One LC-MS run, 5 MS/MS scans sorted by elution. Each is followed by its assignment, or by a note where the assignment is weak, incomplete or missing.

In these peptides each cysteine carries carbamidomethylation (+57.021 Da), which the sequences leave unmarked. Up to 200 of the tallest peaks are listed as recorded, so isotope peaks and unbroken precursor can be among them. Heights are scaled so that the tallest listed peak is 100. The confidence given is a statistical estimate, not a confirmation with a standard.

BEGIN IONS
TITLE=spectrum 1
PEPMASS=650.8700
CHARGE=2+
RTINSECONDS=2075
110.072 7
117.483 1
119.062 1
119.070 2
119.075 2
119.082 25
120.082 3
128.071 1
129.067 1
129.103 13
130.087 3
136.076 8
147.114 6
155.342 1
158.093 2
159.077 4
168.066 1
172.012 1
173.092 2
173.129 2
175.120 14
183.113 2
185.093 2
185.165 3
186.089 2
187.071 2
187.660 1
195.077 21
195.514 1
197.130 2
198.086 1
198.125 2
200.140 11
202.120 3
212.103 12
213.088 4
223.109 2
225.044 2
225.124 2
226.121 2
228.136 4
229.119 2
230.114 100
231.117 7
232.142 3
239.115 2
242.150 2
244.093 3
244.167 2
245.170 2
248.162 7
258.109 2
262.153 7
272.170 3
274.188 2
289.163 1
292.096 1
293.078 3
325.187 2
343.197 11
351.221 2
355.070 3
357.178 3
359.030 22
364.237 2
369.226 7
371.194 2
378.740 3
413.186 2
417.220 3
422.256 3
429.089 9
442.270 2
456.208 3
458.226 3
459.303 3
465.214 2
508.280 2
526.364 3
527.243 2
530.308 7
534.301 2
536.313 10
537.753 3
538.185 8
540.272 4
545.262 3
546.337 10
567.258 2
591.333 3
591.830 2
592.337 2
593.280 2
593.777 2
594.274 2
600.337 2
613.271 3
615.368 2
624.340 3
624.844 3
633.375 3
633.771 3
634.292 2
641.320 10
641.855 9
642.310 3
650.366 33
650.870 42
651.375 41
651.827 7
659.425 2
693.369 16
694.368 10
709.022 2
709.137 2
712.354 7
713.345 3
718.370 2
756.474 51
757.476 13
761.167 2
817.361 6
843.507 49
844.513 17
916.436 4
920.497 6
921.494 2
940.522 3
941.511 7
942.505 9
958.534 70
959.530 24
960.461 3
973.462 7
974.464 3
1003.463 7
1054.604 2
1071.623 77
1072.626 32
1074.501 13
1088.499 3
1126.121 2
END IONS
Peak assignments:
m/z 230.114: b2
m/z 1071.623: y10
m/z 958.534: y9
m/z 756.474: y7
m/z 843.507: y8
m/z 650.870: parent++
m/z 651.375: parent++ M+1
m/z 1072.626: y10 M+1
m/z 959.530: y9 M+1
m/z 844.513: y8 M+1
m/z 175.120: y1
m/z 757.476: y7 M+1
m/z 212.103: b2-H2O
m/z 343.197: b3
m/z 546.337: y5
m/z 536.313: y10++
m/z 641.855: parent-H2O++
m/z 231.117: b2 M+1
m/z 941.511: y9-NH3
m/z 213.088: b2-NH3
m/z 458.226: b4
m/z 545.262: b5
m/z 422.256: y8++
m/z 202.120: a2
m/z 378.740: y7++
m/z 591.333: y11-H2O++
m/z 940.522: y9-H2O
m/z 642.310: b6
m/z 357.178: internal QID
m/z 459.303: y4
m/z 591.830: y11-H2O++ M+1
m/z 659.425: y6
m/z 185.093: internal SP
m/z 325.187: b3-H2O
m/z 527.243: b5-H2O
m/z 274.188: y2
m/z 158.093: y1-NH3
m/z 600.337: y11++
m/z 242.150: internal QI
m/z 229.119: internal ID
Peptide matches:
1. TQIDSPLSGKVR [0.99]
Precursor error: +8.3 ppm

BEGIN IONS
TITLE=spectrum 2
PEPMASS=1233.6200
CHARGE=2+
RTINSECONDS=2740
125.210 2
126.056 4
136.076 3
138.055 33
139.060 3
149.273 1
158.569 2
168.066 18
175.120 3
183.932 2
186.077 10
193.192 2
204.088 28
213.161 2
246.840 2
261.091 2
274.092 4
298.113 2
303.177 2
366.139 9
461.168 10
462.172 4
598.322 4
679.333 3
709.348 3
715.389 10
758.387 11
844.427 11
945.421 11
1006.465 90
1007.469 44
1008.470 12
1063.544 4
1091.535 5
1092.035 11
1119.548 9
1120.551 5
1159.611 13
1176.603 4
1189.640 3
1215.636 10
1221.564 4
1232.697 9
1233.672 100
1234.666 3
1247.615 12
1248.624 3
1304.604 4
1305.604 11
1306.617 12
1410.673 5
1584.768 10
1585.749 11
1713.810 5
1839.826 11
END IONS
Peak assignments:
m/z 1006.465: y9
m/z 1007.469: y9 M+1
m/z 1247.615: y11
m/z 1008.470: y9 M+2
m/z 1092.035: y20++
m/z 1584.768: y14
m/z 1119.548: y10
m/z 1410.673: y12
m/z 1713.810: y15
m/z 1120.551: y10 M+1
m/z 462.172: internal ENSM
m/z 136.076: imm(Y)
m/z 1248.624: y11 M+1
m/z 175.120: y1
m/z 679.333: y6
m/z 213.161: b2
Peptide matches:
1. VLAPASTLQ[Deamidated]SSYQIPTENSMTAR [0.70]
2. VLAPASTLQSSYQIPTENSMTAR isolated at M+1 [0.20]

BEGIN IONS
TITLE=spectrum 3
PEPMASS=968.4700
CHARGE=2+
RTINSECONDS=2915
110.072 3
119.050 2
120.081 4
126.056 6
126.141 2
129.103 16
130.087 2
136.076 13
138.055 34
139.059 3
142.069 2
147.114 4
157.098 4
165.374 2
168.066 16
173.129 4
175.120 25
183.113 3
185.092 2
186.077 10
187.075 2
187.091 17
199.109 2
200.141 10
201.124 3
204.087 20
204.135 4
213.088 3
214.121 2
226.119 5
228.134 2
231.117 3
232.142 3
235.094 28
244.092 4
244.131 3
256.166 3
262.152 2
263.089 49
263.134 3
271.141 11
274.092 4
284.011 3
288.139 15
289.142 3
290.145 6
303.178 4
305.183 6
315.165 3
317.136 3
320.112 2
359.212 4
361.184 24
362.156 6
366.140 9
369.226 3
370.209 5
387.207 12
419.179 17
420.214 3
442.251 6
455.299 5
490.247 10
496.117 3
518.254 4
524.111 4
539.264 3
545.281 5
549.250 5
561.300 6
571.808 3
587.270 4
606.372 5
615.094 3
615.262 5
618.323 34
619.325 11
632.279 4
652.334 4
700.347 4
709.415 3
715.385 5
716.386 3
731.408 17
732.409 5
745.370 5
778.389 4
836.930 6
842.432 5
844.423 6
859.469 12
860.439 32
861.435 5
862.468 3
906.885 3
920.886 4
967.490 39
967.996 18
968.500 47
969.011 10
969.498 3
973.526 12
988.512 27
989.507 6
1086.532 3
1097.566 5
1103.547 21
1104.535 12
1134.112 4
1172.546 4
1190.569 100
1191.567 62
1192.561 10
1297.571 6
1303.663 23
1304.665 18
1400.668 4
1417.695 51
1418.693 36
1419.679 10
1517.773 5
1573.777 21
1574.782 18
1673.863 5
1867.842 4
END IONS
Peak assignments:
m/z 1190.569: y11
m/z 1191.567: y11 M+1
m/z 1417.695: y13
m/z 263.089: b2
m/z 1418.693: y13 M+1
m/z 618.323: y6
m/z 235.094: a2
m/z 988.512: y9
m/z 175.120: y1
m/z 361.184: y3
m/z 1303.663: y12
m/z 1573.777: y15
m/z 1103.547: y10
m/z 1304.665: y12 M+1
m/z 1574.782: y15 M+1
m/z 731.408: y7
m/z 419.179: b4
m/z 129.103: internal VG-CO
m/z 288.139: internal MVG
m/z 387.207: internal MVGV
m/z 859.469: y8
m/z 271.141: internal GVN
m/z 619.325: y6 M+1
m/z 200.141: internal NI-CO
m/z 1192.561: y11 M+2
m/z 290.145: y2
m/z 362.156: b3
m/z 989.507: y9 M+1
m/z 836.930: y16++
m/z 561.300: y5
m/z 615.262: b6-NH3
m/z 732.409: y7 M+1
m/z 842.432: y8-NH3
m/z 745.370: b7
m/z 370.209: internal VGVN
m/z 632.279: b6
m/z 1400.668: y13-NH3
m/z 1172.546: y11-H2O
m/z 778.389: y15-H2O++
m/z 587.270: y11-NH3++
m/z 652.334: y12++
m/z 157.098: internal VG
m/z 518.254: b5
m/z 700.347: y13-H2O++
m/z 173.129: internal IS-CO
m/z 289.142: internal MVG M+1
m/z 256.166: internal VGV
m/z 201.124: internal IS
m/z 315.165: internal NIS
m/z 231.117: internal MV
m/z 183.113: internal IS-H2O
m/z 228.134: internal NI
m/z 214.121: internal VN
Peptide matches:
1. MMVGVNISDEQLGSIADR isolated at M+1 [0.90]

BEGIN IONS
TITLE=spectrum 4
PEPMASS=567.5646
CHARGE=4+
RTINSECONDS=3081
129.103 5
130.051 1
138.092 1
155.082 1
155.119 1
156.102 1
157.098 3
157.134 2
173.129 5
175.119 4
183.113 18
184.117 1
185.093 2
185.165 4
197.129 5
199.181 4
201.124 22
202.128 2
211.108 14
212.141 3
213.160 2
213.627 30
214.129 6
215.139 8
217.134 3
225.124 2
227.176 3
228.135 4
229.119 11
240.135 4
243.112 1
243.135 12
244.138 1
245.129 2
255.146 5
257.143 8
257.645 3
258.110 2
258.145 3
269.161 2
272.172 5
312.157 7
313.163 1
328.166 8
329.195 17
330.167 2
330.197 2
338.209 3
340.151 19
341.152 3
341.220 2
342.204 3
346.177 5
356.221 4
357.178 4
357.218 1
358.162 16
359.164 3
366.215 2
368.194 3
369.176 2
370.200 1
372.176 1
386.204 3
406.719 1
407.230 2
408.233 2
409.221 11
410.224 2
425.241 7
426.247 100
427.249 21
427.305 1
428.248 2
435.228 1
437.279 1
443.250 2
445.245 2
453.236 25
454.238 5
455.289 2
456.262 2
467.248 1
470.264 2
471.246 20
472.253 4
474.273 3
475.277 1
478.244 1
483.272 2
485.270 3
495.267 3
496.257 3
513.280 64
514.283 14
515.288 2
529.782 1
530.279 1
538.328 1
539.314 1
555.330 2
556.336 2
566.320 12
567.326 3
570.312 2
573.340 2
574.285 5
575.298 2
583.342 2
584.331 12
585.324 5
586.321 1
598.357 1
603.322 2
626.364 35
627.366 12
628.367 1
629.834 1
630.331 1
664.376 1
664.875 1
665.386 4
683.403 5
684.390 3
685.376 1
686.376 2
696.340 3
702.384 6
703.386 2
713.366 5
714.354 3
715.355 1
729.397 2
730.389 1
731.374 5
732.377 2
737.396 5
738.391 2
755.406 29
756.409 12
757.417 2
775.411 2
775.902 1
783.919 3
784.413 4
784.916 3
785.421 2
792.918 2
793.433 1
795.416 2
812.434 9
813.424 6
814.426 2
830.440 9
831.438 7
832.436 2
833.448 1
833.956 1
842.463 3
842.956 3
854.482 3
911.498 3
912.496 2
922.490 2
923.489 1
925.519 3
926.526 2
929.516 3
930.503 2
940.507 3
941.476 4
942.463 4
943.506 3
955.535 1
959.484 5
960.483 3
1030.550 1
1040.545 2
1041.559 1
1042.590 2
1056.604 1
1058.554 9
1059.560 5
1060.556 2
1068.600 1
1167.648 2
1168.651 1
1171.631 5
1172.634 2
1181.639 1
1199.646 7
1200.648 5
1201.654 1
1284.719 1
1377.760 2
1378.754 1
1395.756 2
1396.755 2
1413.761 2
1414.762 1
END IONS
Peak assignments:
m/z 426.247: y4
m/z 513.280: y5
m/z 626.364: y6
m/z 213.627: y4++
m/z 755.406: y7
m/z 453.236: b4-H2O
m/z 201.124: a2
m/z 427.249: y4 M+1
m/z 471.246: b4
m/z 340.151: b3-H2O
m/z 329.195: y3
m/z 358.162: b3
m/z 211.108: b2-H2O
m/z 514.283: y5 M+1
m/z 243.135: internal EL
m/z 584.331: b5
m/z 756.409: y7 M+1
m/z 627.366: y6 M+1
m/z 229.119: b2
m/z 409.221: y4-NH3
m/z 812.434: b14-H2O++
m/z 257.143: y5++
m/z 215.139: internal EL-CO
m/z 328.166: internal PFT-H2O
m/z 1199.646: y11
m/z 214.129: y4++ M+1
m/z 1200.648: y11 M+1
m/z 683.403: b6
m/z 346.177: internal PFT
m/z 737.396: y7-H2O
m/z 454.238: b4-H2O M+1
m/z 574.285: internal PFTVE
m/z 255.146: y2-NH3
m/z 272.172: y2
m/z 175.119: y1
m/z 357.178: internal VQE
m/z 240.135: internal EK-H2O
m/z 228.135: internal VQ
m/z 472.253: b4 M+1
m/z 185.165: internal IV-CO
m/z 665.386: b6-H2O
m/z 784.413: y14-NH3++
m/z 356.221: internal ELI
m/z 199.181: internal LI-CO
m/z 495.267: y5-H2O
m/z 854.482: y8
m/z 842.463: y15++
m/z 342.204: internal VEL
m/z 485.270: internal VQEK
m/z 784.916: y14-NH3++ M+1
m/z 386.204: internal QEK
m/z 217.134: internal PF-CO
m/z 341.152: b3-H2O M+1
m/z 338.209: internal ELI-H2O
m/z 258.145: internal EK
m/z 940.507: b8
m/z 496.257: y5-NH3
m/z 368.194: internal QEK-H2O
m/z 227.176: internal LI
m/z 474.273: internal KPFT
m/z 359.164: b3 M+1
m/z 783.919: y14-H2O++
m/z 257.645: y5++ M+1
m/z 157.098: internal SP-CO
m/z 258.110: internal QE
m/z 443.250: y12+++
m/z 225.124: internal EL-H2O
m/z 757.417: y7 M+2
m/z 213.160: internal IV
m/z 330.167: a3
m/z 455.289: internal VELI
m/z 202.128: a2 M+1
m/z 556.336: a5
m/z 245.129: internal PF
m/z 785.421: y14-NH3++ M+2
m/z 1413.761: b12
m/z 330.197: y3 M+1
m/z 922.490: b8-H2O
m/z 410.224: y4-NH3 M+1
m/z 1395.756: b12-H2O
m/z 408.233: y4-H2O
m/z 185.093: internal SP
m/z 1396.755: b12-H2O M+1
m/z 445.245: internal PFTV
m/z 341.220: internal IVQ
m/z 470.264: internal IVQE
m/z 792.918: y14++
m/z 515.288: y5 M+2
m/z 155.082: internal PG
m/z 244.138: internal EL M+1
m/z 664.376: y12++
m/z 628.367: y6 M+2
m/z 923.489: b8-H2O M+1
m/z 1414.762: b12 M+1
m/z 1201.654: y11 M+2
m/z 1068.600: b9
m/z 475.277: internal KPFT M+1
m/z 1181.639: y11-H2O
m/z 664.875: y12++ M+1
Peptide matches:
1. EVELIVQEKPFTVEISPGPR [0.99]
Precursor error: +3.7 ppm

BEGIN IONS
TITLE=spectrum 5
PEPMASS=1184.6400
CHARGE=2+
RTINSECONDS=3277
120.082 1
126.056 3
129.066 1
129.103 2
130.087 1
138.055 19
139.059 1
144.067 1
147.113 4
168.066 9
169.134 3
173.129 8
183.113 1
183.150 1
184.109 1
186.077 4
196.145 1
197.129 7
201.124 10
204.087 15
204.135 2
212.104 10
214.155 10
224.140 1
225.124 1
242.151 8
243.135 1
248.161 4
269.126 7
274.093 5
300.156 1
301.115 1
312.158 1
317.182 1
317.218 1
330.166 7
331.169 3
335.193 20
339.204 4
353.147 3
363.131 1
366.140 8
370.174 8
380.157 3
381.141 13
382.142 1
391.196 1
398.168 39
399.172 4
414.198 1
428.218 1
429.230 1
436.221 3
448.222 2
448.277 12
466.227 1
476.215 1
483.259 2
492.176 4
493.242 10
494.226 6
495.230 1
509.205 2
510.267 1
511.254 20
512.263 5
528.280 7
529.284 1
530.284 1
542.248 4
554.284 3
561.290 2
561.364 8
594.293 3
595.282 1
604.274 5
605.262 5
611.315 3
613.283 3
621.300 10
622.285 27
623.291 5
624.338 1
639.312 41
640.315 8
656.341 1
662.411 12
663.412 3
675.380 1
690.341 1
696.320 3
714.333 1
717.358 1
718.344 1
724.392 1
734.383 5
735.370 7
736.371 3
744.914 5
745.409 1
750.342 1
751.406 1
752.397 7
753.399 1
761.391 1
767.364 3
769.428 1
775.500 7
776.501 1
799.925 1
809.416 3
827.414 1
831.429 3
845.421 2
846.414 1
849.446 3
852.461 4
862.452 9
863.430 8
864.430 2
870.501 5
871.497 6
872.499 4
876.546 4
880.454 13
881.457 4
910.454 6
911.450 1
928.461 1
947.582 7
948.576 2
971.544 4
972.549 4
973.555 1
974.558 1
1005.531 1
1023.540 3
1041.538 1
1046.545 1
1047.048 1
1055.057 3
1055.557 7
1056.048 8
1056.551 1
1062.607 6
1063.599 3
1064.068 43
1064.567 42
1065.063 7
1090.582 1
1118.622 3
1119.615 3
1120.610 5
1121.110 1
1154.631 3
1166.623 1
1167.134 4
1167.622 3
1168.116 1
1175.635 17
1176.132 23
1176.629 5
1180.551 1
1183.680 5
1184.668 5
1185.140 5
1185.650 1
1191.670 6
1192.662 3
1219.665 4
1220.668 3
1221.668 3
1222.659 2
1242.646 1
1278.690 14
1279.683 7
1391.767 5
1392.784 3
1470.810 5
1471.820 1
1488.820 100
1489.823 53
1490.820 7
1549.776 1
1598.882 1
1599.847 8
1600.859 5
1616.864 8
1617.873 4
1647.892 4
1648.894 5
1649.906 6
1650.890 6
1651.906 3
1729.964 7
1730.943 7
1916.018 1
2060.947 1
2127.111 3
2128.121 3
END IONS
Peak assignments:
m/z 1488.820: y14
m/z 1489.823: y14 M+1
m/z 1064.068: y20++
m/z 1064.567: y20++ M+1
m/z 639.312: b6
m/z 398.168: internal PNGE
m/z 622.285: b6-NH3
m/z 1176.132: parent-H2O++ M+1
m/z 511.254: internal PNGEL
m/z 335.193: y3
m/z 1175.635: parent-H2O++
m/z 1278.690: y12
m/z 880.454: b8
m/z 662.411: y6
m/z 448.277: y4
m/z 212.104: internal PN
m/z 201.124: internal LS
m/z 493.242: b5-NH3
m/z 621.300: b6-H2O
m/z 214.155: a2
m/z 862.452: b8-H2O
m/z 640.315: b6 M+1
m/z 863.430: b8-NH3
m/z 561.364: y5
m/z 173.129: internal LS-CO
m/z 1599.847: y15-NH3
m/z 242.151: b2
m/z 1065.063: y20++ M+2
m/z 1055.557: y20-NH3++
m/z 1279.683: y12 M+1
m/z 1490.820: y14 M+2
m/z 775.500: y7
m/z 735.370: b7-NH3
m/z 752.397: b7
m/z 330.166: internal LSE
m/z 269.126: internal PNG
m/z 947.582: y9
m/z 1729.964: y16
m/z 1062.607: y10
m/z 1176.629: parent-H2O++ M+2
m/z 1600.859: y15-NH3 M+1
m/z 623.291: b6-NH3 M+1
m/z 1391.767: y13
m/z 734.383: b7-H2O
m/z 1470.810: y14-H2O
m/z 744.914: y14++
m/z 1120.610: y21++
m/z 248.161: y2
m/z 399.172: internal PNGE M+1
m/z 876.546: y8
m/z 542.248: internal PLSEN[Deamidated]
m/z 881.457: b8 M+1
m/z 852.461: a8
m/z 147.113: y1
m/z 339.204: b3
m/z 736.371: b7-NH3 M+1
m/z 663.412: y6 M+1
m/z 331.169: internal LSE M+1
m/z 1055.057: y20-H2O++
m/z 2127.111: y20
m/z 2128.121: y20 M+1
m/z 611.315: a6
m/z 613.283: internal PLSEN[Deamidated]A
m/z 436.221: b4-NH3
m/z 129.103: y1-H2O
m/z 864.430: b8-NH3 M+1
m/z 1121.110: y21++ M+1
m/z 1598.882: y15-H2O
m/z 184.109: internal PN-CO
m/z 224.140: b2-H2O
m/z 317.182: y3-H2O
m/z 1471.820: y14-H2O M+1
m/z 312.158: internal LSE-H2O
m/z 776.501: y7 M+1
m/z 300.156: internal GEL
m/z 1916.018: y18
m/z 301.115: internal NGE
m/z 428.218: internal GELQ
m/z 414.198: internal NGEL
m/z 130.087: y1-NH3
m/z 753.399: b7 M+1
m/z 183.113: internal LS-H2O
m/z 510.267: b5
m/z 243.135: internal EL
m/z 225.124: b2-NH3
Peptide matches:
1. QLPNGELQPLSEN[Deamidated]ATLTLISTK [0.99]
Precursor error: +5.1 ppm

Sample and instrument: The sample material stems from Homo sapiens. Digest: trypsin. How were the ions fragmented? By HCD.